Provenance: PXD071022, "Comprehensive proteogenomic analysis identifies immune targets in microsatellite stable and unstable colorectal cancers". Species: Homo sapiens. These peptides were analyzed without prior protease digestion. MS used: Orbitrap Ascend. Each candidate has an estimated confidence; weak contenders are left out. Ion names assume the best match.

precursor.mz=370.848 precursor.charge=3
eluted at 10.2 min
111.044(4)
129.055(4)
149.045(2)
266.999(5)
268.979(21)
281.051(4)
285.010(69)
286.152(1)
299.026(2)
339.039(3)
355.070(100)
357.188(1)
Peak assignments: 286.152 b_2+ +RE | 357.188 b_3+ +A
Candidate: REAENQHQV (high, 90%)
PTMs: none
Chemical formula: C44H71N17O17
Calculated mass: 1109.5214 Da
Matched intensity: 1%
Bond coverage: 2 of 8
Protein match: Long-chain fatty acid transport protein 4 (SLC27A4, Q6P1M0)
Location: 347-355
Neutral mass: 1109.522 Da